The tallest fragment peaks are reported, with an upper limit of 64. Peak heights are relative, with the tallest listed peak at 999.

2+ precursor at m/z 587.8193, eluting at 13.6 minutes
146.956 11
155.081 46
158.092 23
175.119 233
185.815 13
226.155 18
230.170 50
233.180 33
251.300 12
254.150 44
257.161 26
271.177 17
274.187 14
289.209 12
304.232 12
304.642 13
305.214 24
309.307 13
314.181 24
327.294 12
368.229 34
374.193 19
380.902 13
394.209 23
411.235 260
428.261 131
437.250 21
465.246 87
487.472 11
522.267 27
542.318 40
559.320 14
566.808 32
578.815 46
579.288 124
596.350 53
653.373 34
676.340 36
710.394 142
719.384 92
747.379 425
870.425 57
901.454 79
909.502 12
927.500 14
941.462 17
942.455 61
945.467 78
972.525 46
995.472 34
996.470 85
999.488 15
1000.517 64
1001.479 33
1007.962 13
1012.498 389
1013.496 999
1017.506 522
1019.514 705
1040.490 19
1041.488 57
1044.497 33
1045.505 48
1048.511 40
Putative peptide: [TMTpro]-C[Carbamidomethyl]GGPAPGVR
ID confidence: very high
Alternative assignments: none close
Modified residues: a TMTpro tag on the N-terminus and carbamidomethylation on C1
Monoisotopic mass: 1173.6249 Da
Error: -0.7 ppm
Bonds covered: 7 of 8
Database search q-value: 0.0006
Protein: Neurocan core protein (Ncan, P55066)
Position in protein: 324-332
Protein's organism: Mus musculus
Observed mass: 1173.624 Da
Order not fixed by the main ion series: P6-G7
Identified fragments:
- y_1, 175.119
- y_2, 274.187
- y_4, 428.261
- y_6, 596.350
- y_7, 653.373
- y_8, 710.394
- b_1, 465.246
- b_2, 522.267
- b_3, 579.288
- b_4, 676.340
- b_5, 747.379
- b_7, 901.454
- b_8, 1000.517
- y_1-NH3, 158.092
- y_2-NH3, 257.161
- y_3-NH3, 314.181
- y_4-NH3, 411.235
- a_1, 437.250
- a_5, 719.384
- a_8, 972.525
- precursor-H2O(2+), 578.815
- internal PGV, 254.150
- tag ion, 305.214

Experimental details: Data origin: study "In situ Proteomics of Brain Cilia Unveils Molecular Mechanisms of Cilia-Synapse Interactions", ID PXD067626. The sample was obtained from Mus musculus. The sample: extract: streptavidin-enriched biotinylated proteins; fraction: fraction 5. Digestion protease: trypsin. Fragmentation was carried out by HCD.